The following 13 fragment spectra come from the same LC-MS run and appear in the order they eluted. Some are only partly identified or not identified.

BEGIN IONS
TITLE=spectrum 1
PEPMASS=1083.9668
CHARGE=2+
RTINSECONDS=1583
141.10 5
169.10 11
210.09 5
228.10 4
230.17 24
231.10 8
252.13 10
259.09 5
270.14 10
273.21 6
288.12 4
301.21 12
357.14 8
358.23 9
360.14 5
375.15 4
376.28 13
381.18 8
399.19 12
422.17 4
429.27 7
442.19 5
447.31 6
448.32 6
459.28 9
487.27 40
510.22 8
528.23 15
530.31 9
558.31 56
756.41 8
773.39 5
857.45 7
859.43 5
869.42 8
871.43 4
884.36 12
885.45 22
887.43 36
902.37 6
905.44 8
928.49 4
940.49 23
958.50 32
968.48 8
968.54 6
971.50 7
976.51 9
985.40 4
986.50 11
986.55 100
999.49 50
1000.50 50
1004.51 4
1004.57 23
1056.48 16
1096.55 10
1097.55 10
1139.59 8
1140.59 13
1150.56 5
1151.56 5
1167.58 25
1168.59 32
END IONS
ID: (+229.16)-AGEAPTENPAPAT(+79.97)EQ(+0.98)SSAE (uncertain) / (+229.16)-AGEAPTENPAPATEQSS(+79.97)AE selected as M+1 (outside chance) / (+229.16)-AGEAPTENPAPATEQS(+79.97)SAE selected as M+1 (outside chance)
Peak labels for the first candidate:
mz,ion
301.21,b1
358.23,b2
487.27,b3
558.31,b4
756.41,b6
885.45,b7
999.49,b8
1096.55,b9
1167.58,b10
288.12,y3-H2O
375.15,y4-H2O
902.37,y9-H3PO4
1150.56,b10-NH3
273.21,a1
459.28,a3
530.31,a4
857.45,a7
971.50,a8
1139.59,a10
252.13,int APT-H2O
270.14,int APT
399.19,int EAPT
442.19,int PTEN
230.17,whole tag
1000.50,b8 isotope
1097.55,b9 isotope
1151.56,b10-NH3 isotope
1168.59,b10 isotope

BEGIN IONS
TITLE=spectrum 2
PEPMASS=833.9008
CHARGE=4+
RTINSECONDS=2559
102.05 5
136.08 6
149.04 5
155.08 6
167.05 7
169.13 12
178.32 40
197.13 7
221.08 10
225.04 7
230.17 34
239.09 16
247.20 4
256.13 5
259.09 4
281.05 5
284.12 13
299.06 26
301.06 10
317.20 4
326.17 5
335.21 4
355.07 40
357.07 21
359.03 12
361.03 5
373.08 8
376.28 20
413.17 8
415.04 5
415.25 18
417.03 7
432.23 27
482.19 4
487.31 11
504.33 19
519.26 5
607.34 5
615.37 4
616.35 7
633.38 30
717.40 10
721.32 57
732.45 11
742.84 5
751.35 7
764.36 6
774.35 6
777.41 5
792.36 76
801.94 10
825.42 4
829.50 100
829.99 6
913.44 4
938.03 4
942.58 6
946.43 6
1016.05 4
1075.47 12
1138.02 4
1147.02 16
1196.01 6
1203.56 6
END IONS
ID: (+229.16)-SN(+0.98)SSDAPGEES(+79.97)SSETEK(+229.16)EIPVEQK(+229.16) (probable)
Intensity explained: 66% | Protein match: Nucleolar RNA helicase 2 (Ddx21, Q9JIK5) | Organism: Mus musculus | Order not fixed by the main ion series: S4-D5, P7-G8, E10-S12, S13-E14, T15-E18
Peak labels:
mz,ion
376.28,y1
504.33,y2
633.38,y3
732.45,y4
829.50,y5
415.25,y5++
942.58,y6
829.99,y10++
938.03,y12++
317.20,b1
432.23,b2
519.26,b3
721.32,b5
792.36,b6
946.43,b8
1075.47,b9
1196.01,b18++
487.31,y2-NH3
615.37,y3-H2O
616.35,y3-NH3
1016.05,y14-H3PO4++
774.35,b6-H2O
1147.02,b18-H3PO4++
1203.56,b19-H3PO4++
764.36,a6
155.08,int PG
169.13,int PV-CO
197.13,int PV
259.09,int EE
284.12,int DAP
326.17,int PVE
413.17,int PGEE
717.40,int ETEK(+229.16)
102.05,imm E
230.17,whole tag

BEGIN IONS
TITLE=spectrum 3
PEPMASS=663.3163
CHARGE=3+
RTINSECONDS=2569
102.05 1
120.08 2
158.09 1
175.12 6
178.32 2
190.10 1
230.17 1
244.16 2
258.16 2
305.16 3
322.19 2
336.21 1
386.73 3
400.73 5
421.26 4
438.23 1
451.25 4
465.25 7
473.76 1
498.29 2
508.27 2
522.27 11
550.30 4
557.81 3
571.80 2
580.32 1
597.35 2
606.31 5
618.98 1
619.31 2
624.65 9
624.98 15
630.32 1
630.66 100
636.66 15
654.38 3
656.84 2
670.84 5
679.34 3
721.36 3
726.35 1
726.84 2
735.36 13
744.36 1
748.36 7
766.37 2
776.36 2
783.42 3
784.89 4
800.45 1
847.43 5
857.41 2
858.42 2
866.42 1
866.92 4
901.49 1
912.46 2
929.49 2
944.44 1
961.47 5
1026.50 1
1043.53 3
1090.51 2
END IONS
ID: (+229.16)-REVGEENVS(+79.97)EEVFR (secure)
Intensity explained: 72% | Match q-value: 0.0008 | Protein match: Histidine-rich calcium-binding protein (Hrc, Q9WVE4) | Organism: Mus musculus | Order not fixed by the main ion series: R1-E2, V3-G4
Peak labels:
mz,ion
175.12,y1
322.19,y2
421.26,y3
550.30,y4
679.34,y5
258.16,b2++
336.21,b4++
800.45,b5
400.73,b5++
929.49,b6
465.25,b6++
1043.53,b7
522.27,b7++
571.80,b8++
158.09,y1-NH3
305.16,y2-NH3
748.36,y6-H3PO4
847.43,y7-H3PO4
961.47,y8-H3PO4
1090.51,y9-H3PO4
498.29,b2-NH3
597.35,b3-NH3
654.38,b4-NH3
783.42,b5-NH3
912.46,b6-NH3
1026.50,b7-NH3
606.31,b9-H3PO4++
670.84,b10-H3PO4++
735.36,b11-H3PO4++
784.89,b12-H3PO4++
858.42,b13-H3PO4++
901.49,a6
630.66,precursor-H3PO4+++
102.05,imm E
120.08,imm F
230.17,whole tag

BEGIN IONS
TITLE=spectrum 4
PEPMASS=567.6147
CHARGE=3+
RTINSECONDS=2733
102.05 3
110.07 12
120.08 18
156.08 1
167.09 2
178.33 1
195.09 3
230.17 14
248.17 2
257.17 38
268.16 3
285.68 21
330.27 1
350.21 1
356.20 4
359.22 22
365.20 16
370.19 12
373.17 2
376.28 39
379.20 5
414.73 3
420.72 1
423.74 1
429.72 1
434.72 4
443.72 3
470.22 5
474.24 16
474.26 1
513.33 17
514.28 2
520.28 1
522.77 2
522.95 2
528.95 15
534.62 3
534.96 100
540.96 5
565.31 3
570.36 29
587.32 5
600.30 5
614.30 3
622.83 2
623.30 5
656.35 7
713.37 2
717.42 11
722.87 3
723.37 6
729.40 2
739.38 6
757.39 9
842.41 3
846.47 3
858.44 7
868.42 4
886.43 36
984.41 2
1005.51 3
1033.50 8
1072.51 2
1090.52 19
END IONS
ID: (+229.16)-EDIS(+79.97)TEFGHK(+229.16) (probable)
Intensity explained: 76% | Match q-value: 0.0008 | Protein match: Histidine-rich calcium-binding protein (Hrc, Q9WVE4) | Organism: Mus musculus | Order not fixed by the main ion series: none
Peak labels:
mz,ion
376.28,y1
513.33,y2
257.17,y2++
570.36,y3
285.68,y3++
717.42,y4
846.47,y5
423.74,y5++
474.26,y6++
614.30,y8++
359.22,b1
474.24,b2
587.32,b3
984.41,b6
414.73,y5-H2O++
565.31,y8-H3PO4++
622.83,y9-H3PO4++
656.35,b4-H3PO4
757.39,b5-H3PO4
886.43,b6-H3PO4
1033.50,b7-H3PO4
1090.52,b8-H3PO4
534.96,precursor-H3PO4+++
167.09,int GH-CO
195.09,int GH
102.05,imm E
110.07,imm H
120.08,imm F
230.17,whole tag

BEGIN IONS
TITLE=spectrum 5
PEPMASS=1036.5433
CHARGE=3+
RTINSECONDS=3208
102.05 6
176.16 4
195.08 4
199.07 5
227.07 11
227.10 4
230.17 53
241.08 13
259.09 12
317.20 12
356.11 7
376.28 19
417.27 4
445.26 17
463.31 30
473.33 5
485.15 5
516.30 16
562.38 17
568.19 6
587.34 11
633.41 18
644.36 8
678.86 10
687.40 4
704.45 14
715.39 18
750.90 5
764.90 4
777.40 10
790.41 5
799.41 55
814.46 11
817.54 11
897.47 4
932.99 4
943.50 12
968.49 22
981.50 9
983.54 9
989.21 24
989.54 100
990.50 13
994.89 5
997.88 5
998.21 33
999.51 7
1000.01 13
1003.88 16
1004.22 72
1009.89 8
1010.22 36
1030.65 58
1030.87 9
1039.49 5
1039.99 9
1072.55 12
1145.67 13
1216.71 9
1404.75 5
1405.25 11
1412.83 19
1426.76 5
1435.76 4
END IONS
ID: (+229.16)-SQAAGAVEEQRATS(+79.97)PVAN(+0.98)GGVLAAVSK(+229.16) (probable)
Intensity explained: 55% | Protein match: Protein KTI12 homolog (Kti12, Q9D1R2) | Organism: Mus musculus | Order not fixed by the main ion series: Q10-R11, A12-T13, P15-V16, G19-V21
Peak labels:
mz,ion
376.28,y1
463.31,y2
562.38,y3
633.41,y4
704.45,y5
817.54,y6
1030.65,y9
1145.67,y10
1216.71,y11
1412.83,y13
317.20,b1
445.26,b2
516.30,b3
587.34,b4
644.36,b5
715.39,b6
814.46,b7
943.50,b8
1072.55,b9
678.86,b11++
764.90,b13++
1039.49,b18++
799.41,b14-H3PO4++
897.47,b16-H3PO4++
932.99,b17-H3PO4++
990.50,b18-H3PO4++
417.27,a2
687.40,a6
1003.88,precursor-H3PO4+++
1030.87,precursor-NH3+++
241.08,int EE-H2O
259.09,int EE
102.05,imm E
230.17,whole tag
1039.99,b18++ isotope

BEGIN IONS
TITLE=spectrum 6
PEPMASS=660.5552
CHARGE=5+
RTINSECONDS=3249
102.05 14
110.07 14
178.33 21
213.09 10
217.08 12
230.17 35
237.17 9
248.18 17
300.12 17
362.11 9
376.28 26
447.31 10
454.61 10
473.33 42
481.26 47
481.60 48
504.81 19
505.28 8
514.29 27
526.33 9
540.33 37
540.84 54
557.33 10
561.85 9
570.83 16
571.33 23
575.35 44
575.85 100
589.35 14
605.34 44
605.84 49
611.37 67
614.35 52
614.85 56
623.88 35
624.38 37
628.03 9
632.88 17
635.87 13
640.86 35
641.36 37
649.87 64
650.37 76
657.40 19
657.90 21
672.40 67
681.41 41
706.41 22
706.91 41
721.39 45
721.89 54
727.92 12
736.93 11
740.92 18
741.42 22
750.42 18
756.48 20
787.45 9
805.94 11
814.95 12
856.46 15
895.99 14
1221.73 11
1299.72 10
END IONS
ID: (+229.16)-RLQESPSLSALSETQPPS(+79.97)PARPSVPK(+229.16) selected as M+1 (favoured) / (+229.16)-RLQESPSLSALS(+79.97)ETQPPSPARPSVPK(+229.16) selected as M+1 (outside chance)
Protein match: Striated muscle-specific serine/threonine-protein kinase (Speg, Q62407) | Organism: Mus musculus
Peak labels for the first candidate:
mz,ion
376.28,y1
473.33,y2
237.17,y2++
756.48,y5
540.84,y8++
721.39,y11++
481.26,y11+++
514.29,b7++
570.83,b8++
614.35,b9++
649.87,b10++
706.41,b11++
575.35,y9-H3PO4++
623.88,y10-H3PO4++
672.40,y11-H3PO4++
505.28,b7-H2O++
605.34,b9-H2O++
605.84,b9-NH3++
640.86,b10-H2O++
641.36,b10-NH3++
740.92,b12-H2O++
741.42,b12-NH3++
805.94,b13-NH3++
856.46,b14-NH3++
217.08,int ES
362.11,int PPS(+79.97)
102.05,imm E
230.17,whole tag
481.60,y11+++ isotope
571.33,b8++ isotope
575.85,y9-H3PO4++ isotope
614.85,b9++ isotope
624.38,y10-H3PO4++ isotope
650.37,b10++ isotope
706.91,b11++ isotope
721.89,y11++ isotope

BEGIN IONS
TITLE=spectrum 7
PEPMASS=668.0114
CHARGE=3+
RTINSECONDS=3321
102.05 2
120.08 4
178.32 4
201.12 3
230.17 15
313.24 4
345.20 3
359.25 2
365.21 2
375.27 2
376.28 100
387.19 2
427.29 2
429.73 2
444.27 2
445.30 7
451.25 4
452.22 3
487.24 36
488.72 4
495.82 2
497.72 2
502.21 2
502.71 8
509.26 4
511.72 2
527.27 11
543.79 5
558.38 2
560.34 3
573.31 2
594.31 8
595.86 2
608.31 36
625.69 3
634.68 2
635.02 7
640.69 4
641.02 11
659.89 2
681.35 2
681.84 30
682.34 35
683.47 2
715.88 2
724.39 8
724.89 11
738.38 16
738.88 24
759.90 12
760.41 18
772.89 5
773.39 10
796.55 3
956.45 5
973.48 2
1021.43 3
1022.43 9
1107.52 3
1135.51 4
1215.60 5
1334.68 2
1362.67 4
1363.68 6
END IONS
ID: (+229.16)-DVEREDIEFIC(+47.98)K(+229.16) (probable)
Intensity explained: 66% | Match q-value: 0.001 | Protein match: T-complex protein 1 subunit delta (Cct4, P80315) | Organism: Mus musculus | Order not fixed by the main ion series: none
Peak labels:
mz,ion
376.28,y1
527.27,y2
345.20,b1
444.27,b2
573.31,b3
365.21,b4++
429.73,b5++
973.48,b6
487.24,b6++
543.79,b7++
1215.60,b8
608.31,b8++
1362.67,b9
681.84,b9++
738.38,b10++
359.25,y1-NH3
509.26,y2-H2O
956.45,b6-NH3
1334.68,a9
102.05,imm E
120.08,imm F
230.17,whole tag
682.34,b9++ isotope
738.88,b10++ isotope
1363.68,b9 isotope

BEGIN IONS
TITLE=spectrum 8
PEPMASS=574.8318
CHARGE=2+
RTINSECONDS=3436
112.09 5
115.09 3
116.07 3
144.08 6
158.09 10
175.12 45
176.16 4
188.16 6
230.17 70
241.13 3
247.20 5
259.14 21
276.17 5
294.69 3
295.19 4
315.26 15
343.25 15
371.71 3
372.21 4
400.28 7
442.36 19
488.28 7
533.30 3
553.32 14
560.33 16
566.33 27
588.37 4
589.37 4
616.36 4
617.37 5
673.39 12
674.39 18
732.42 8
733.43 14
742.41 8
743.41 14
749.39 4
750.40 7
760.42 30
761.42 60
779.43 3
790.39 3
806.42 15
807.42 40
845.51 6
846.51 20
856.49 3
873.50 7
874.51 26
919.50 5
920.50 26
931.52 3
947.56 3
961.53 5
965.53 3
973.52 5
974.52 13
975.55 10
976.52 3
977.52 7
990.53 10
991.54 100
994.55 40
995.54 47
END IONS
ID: (+229.16)-LGS(-18.01)FGSITR (probable)
Intensity explained: 32% | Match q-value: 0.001 | Protein match: Filamin-C (Flnc, Q8VHX6) | Organism: Mus musculus | Order not fixed by the main ion series: S3-F4
Peak labels:
mz,ion
175.12,y1
276.17,y2
533.30,y5
749.39,y7
806.42,y8
343.25,b1
400.28,b2
616.36,b4
673.39,b5
760.42,b6
873.50,b7
158.09,y1-NH3
259.14,y2-NH3
742.41,b6-H2O
315.26,a1
588.37,a4
732.42,a6
845.51,a7
112.09,imm R-NH3
230.17,whole tag

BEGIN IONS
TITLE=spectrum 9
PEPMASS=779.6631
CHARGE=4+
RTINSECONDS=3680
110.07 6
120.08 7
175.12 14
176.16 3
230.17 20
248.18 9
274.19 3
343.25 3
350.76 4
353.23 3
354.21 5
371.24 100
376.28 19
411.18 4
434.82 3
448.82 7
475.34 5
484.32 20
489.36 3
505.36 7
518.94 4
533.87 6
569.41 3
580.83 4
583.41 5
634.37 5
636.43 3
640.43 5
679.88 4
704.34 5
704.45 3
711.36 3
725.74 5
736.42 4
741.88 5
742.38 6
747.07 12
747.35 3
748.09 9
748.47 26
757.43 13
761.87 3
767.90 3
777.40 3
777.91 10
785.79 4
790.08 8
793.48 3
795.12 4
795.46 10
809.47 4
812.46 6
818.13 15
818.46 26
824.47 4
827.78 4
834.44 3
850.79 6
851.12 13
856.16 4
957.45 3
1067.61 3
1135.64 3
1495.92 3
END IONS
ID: (+229.16)-LK(+229.16)PVIGVNTDPERS(+79.97)EGHLC(+45.99)LPVR selected as M+2 (secure)
Intensity explained: 48% | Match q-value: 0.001 | Protein match: NAD kinase 2, mitochondrial (Nadk2, Q8C5H8) | Organism: Mus musculus | Order not fixed by the main ion series: P3-V4, T9-D10, P11-H17
Peak labels:
mz,ion
175.12,y1
274.19,y2
371.24,y3
484.32,y4
343.25,b1
350.76,b2++
448.82,b4++
505.36,b5++
533.87,b6++
583.41,b7++
640.43,b8++
1495.92,b10
748.47,b10++
790.08,b17+++
827.78,b18+++
353.23,y3-H2O
354.21,y3-NH3
1135.64,b17-H3PO4++
110.07,imm H
230.17,whole tag

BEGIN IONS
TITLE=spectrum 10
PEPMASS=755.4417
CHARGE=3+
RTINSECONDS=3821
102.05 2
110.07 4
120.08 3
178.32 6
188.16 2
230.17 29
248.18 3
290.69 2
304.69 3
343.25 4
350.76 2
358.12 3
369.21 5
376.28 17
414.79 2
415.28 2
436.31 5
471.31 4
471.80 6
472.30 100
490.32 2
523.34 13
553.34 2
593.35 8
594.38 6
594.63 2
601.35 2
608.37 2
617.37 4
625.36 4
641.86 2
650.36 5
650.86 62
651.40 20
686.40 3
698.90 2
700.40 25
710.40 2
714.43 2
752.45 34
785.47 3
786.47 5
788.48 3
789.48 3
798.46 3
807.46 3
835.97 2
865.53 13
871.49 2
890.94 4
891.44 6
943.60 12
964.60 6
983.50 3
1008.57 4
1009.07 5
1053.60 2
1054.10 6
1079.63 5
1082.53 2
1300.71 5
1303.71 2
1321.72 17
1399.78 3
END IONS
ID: (+229.16)-LK(+229.16)GADP(+15.99)EDVITGAFK(+229.16) (favoured)
Peak labels:
mz,ion
376.28,y1
523.34,y2
594.38,y3
651.40,y4
752.45,y5
865.53,y6
964.60,y7
1079.63,y8
1321.72,y10
343.25,b1
350.76,b2++
414.79,b4++
943.60,b5
472.30,b5++
593.35,b7++
1300.71,b8
650.86,b8++
1399.78,b9
700.40,b9++
807.46,b11++
835.97,b12++
871.49,b13++
1303.71,y10-H2O
641.86,b8-H2O++
798.46,b11-H2O++
358.12,int DP(+15.99)E
601.35,int K(+229.16)GAD
102.05,imm E
120.08,imm F
230.17,whole tag

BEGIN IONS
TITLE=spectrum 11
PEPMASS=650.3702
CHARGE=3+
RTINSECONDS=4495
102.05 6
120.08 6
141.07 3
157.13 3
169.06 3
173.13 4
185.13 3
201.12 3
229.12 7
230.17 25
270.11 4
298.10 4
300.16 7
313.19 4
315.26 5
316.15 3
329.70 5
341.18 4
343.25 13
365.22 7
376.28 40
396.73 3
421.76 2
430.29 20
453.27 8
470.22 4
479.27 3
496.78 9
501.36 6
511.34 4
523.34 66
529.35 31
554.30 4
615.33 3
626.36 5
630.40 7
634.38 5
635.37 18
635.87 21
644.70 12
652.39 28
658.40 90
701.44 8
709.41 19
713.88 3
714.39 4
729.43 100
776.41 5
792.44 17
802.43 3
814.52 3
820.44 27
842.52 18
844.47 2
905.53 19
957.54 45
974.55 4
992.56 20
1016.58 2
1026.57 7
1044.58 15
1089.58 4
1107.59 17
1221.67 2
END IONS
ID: (+229.16)-LSVEALN(-17.03)SLTGEFK(+229.16) (favoured)
Peak labels:
mz,ion
376.28,y1
523.34,y2
652.39,y3
709.41,y4
1107.59,y8
554.30,y8++
343.25,b1
430.29,b2
529.35,b3
658.40,b4
729.43,b5
842.52,b6
1026.57,b8
634.38,y3-H2O
792.44,y5-H2O
396.73,y5-H2O++
905.53,y6-H2O
453.27,y6-H2O++
992.56,y7-H2O
496.78,y7-H2O++
1089.58,y8-H2O
511.34,b3-H2O
315.26,a1
501.36,a3
630.40,a4
701.44,a5
814.52,a6
157.13,int AL-CO
173.13,int SL-CO
185.13,int AL
201.12,int SL
229.12,int VE
300.16,int VEA
316.15,int SVE
102.05,imm E
120.08,imm F
230.17,whole tag

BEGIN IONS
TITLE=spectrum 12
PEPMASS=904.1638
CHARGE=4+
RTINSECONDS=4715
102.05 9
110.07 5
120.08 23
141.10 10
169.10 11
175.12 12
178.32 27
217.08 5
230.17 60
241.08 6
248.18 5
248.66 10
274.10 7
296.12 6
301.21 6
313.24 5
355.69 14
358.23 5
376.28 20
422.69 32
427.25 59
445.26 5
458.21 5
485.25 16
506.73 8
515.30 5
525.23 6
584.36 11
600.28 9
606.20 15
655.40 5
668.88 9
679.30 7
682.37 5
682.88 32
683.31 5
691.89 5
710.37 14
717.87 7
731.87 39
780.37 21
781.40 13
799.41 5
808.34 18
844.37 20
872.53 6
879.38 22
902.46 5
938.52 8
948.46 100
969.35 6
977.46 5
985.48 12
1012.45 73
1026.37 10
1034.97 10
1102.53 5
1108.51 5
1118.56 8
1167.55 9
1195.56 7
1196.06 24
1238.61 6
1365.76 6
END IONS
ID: (+229.16)-AGS(+79.97)PGEAPEK(+229.16)PPFC(+45.99)DFSEGLPAPM(+15.99)DFYR selected as M+1 (probable)
Intensity explained: 79% | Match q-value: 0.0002 | Protein match: Pleckstrin homology domain-containing family M member 2 (Plekhm2, Q80TQ5) | Organism: Mus musculus | Order not fixed by the main ion series: P4-G5, P8-K10, P11-F13, C14-L20, P23-M24, F26-Y27
Peak labels:
mz,ion
175.12,y1
485.25,y3
600.28,y4
844.37,y6
422.69,y6++
458.21,y7++
1012.45,y8
506.73,y8++
301.21,b1
358.23,b2
525.23,b3
679.30,b5
808.34,b6
879.38,b7
731.87,b10++
902.46,b13++
683.31,y5-CH4SO
780.37,y6-CH4SO
948.46,y8-CH4SO
1108.51,y9-NH3
1118.56,y10-CH4SO
427.25,b3-H3PO4
710.37,b6-H3PO4
781.40,b7-H3PO4
682.88,b10-H3PO4++
985.48,b15-H3PO4++
1102.53,b17-H3PO4++
1195.56,b19-H3PO4++
141.10,int AP-CO
169.10,int AP
217.08,int SE
274.10,int SEG
584.36,int PEK(+229.16)
606.20,int PPFC(+45.99)D
655.40,int APEK(+229.16)
102.05,imm E
120.08,imm F
230.17,whole tag
1196.06,b19-H3PO4++ isotope

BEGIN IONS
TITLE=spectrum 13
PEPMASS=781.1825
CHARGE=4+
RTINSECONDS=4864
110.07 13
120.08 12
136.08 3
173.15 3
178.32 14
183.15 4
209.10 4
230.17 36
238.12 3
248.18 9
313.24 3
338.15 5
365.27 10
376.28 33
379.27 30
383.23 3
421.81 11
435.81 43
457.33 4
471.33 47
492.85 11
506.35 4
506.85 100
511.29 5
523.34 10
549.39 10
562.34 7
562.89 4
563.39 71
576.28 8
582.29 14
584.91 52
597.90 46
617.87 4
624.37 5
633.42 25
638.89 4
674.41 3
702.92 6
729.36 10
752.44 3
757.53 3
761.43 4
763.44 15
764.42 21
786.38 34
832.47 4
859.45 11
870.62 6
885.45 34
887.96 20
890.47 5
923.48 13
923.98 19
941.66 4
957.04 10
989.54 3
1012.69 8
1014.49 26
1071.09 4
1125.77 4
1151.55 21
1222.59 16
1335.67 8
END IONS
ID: (+229.16)-K(+229.16)GLIAAIC(+47.98)AGPTALLAHEVGFGC(+45.99)K(+229.16) (probable)
Intensity explained: 68% | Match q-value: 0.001 | Protein match: Parkinson disease protein 7 homolog (Park7, Q99LX0) | Organism: Mus musculus | Order not fixed by the main ion series: K1-L3, P11-L14, G22-C23
Peak labels:
mz,ion
376.28,y1
582.29,y3
729.36,y4
786.38,y5
885.45,y6
1014.49,y7
1151.55,y8
576.28,y8++
1222.59,y9
1335.67,y10
859.45,y14++
887.96,y15++
923.48,y16++
757.53,b3
379.27,b3++
870.62,b4
435.81,b4++
941.66,b5
471.33,b5++
1012.69,b6
506.85,b6++
1125.77,b7
563.39,b7++
638.89,b8++
674.41,b9++
702.92,b10++
209.10,int AH
338.15,int AHE
383.23,int PTAL
110.07,imm H
120.08,imm F
230.17,whole tag
923.98,y16++ isotope

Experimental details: Source species: Mus musculus. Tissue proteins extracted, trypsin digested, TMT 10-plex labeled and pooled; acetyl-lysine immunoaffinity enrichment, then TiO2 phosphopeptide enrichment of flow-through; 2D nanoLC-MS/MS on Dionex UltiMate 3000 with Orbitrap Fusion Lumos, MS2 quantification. Recorded for this sample: strain: C57BL/6J; material: quadriceps muscle; extract: TiO2 phosphopeptide enrichment (acetyl-lysine flow-through); sex: female; mixed groups: young, aged, aged + Corylin, pooled reference. Enzyme: trypsin. The experiment used Orbitrap Fusion Lumos as its mass spectrometer.